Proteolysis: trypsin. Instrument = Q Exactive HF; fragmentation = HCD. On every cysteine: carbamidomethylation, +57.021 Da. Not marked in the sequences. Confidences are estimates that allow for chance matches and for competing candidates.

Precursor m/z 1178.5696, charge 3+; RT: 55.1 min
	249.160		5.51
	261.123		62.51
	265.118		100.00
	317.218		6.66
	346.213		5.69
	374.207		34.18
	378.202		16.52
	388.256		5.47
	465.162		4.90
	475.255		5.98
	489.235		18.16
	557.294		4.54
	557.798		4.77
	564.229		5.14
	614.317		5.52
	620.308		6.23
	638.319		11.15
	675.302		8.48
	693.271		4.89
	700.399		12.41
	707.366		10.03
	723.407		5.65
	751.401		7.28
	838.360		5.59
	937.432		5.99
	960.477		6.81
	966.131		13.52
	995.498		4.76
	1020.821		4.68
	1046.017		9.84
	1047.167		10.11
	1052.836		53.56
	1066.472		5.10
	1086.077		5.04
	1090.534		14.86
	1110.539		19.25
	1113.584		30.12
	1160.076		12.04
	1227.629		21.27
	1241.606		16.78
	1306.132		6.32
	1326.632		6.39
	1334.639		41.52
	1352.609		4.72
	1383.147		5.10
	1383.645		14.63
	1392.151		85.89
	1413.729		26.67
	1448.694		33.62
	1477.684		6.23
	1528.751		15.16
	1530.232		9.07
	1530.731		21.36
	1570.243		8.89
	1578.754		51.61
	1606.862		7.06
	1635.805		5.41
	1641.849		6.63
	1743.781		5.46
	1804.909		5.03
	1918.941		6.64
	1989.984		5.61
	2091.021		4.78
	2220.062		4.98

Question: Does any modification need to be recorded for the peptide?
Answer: Yes, it has deamidation on N7.

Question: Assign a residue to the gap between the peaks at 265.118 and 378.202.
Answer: The separation is 113.084, consistent with leucine or isoleucine (L/I) at residue mass 113.084.

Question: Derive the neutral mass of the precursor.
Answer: Applying (m/z − 1.00728) × 3 yields 3532.687 Da.

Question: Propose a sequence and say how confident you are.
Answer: TYLPYIN[+0.9840]GEYVETANYIDSVNPCRPSQAIGK
ID confidence: firm
Could also be: -

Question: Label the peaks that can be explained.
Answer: 261.123 -> internal PY, 265.118 -> b2, 317.218 -> y3, 374.207 -> internal YLP, 378.202 -> b3, 388.256 -> y4, 465.162 -> internal N[+0.9840]GEY, 475.255 -> b4, 489.235 -> internal PYIN[+0.9840], 557.294 -> y10 2+, 557.798 -> y10 2+ M+1, 614.317 -> y11 2+, 620.308 -> b5-H2O, 638.319 -> b5, 675.302 -> internal PYIN[+0.9840]GE, 700.399 -> y7, 707.366 -> y13 2+, 723.407 -> a6, 751.401 -> b6, 995.498 -> y18 2+, 1046.017 -> y19 2+, 1052.836 -> y28 3+, 1090.534 -> y29 3+, 1110.539 -> y20 2+, 1113.584 -> y10, 1160.076 -> y21 2+, 1227.629 -> y11, 1241.606 -> y22 2+, 1306.132 -> y23 2+, 1334.639 -> y24 2+, 1383.147 -> y25-H2O 2+, 1383.645 -> y25-NH3 2+, 1392.151 -> y25 2+, 1413.729 -> y13, 1448.694 -> y26 2+, 1528.751 -> y14, 1530.232 -> y27 2+, 1530.731 -> y27 2+ M+1, 1570.243 -> y28-NH3 2+, 1578.754 -> y28 2+, 1641.849 -> y15, 1804.909 -> y16, 1918.941 -> y17, 1989.984 -> y18, 2091.021 -> y19, 2220.062 -> y20